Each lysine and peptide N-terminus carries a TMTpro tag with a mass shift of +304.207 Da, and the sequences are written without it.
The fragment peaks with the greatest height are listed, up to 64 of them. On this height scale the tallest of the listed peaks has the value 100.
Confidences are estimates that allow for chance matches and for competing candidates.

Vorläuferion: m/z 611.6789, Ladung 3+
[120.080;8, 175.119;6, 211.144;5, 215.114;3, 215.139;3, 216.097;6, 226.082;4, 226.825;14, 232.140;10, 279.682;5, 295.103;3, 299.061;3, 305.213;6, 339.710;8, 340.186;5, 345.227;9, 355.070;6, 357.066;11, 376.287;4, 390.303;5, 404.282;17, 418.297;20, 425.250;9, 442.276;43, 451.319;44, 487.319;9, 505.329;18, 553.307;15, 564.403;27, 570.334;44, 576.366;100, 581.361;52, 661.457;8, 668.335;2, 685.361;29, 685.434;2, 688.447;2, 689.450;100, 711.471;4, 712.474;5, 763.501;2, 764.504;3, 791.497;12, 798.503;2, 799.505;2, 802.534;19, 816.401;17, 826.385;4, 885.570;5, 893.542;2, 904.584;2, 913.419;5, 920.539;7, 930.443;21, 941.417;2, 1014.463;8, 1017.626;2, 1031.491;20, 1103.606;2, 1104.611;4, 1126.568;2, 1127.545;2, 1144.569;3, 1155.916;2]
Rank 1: VTALLTNMDQPLGR
ID confidence: 0.99
Molecular formula: C73[13C]7H138N20[15N]2O24S
Precursor mass error: -0.1 ppm
Share of listed intensity explained: 67%
Protein match: thymidine phosphorylase (pdp, Q6MGR7)
Residues: 234-247
Neutral mass: 1832.015 Da
Stretches of unproven order: none
Ion assignments:
175.119,y1+
211.144,PL internal
215.114,y2-NH3+
215.139,LT internal
216.097,TN internal
232.140,y2+
305.213,intact tag
345.227,y3+
376.287,a1+
404.282,b1+
425.250,y4-NH3+
442.276,y4+
487.319,b2-H2O+
505.329,b2+
553.307,y5-NH3+
570.334,y5+
576.366,b3+
661.457,a4+
668.335,y6-NH3+
685.361,y6+
689.450,b4+
802.534,b5+
816.401,y7+
885.570,b6-H2O+
913.419,y8-NH3+
930.443,y8+
1014.463,y9-NH3+
1017.626,b7+
1031.491,y9+
1126.568,y10-H2O+
1127.545,y10-NH3+
1144.569,y10+

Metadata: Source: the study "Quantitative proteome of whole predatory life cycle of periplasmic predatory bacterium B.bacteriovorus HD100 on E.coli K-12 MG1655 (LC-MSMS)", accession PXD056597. Sample: Bdellovibrio bacteriovorus HD100. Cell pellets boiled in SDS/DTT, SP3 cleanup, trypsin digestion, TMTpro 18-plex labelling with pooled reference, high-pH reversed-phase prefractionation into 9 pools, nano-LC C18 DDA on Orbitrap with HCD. Sample details: strain: HD100 and K-12 MG1655; material: cell pellet; genotype: wild type; medium: Ca/HEPES buffer. Enzyme: trypsin. Mass spectrometer used: Orbitrap Fusion Lumos.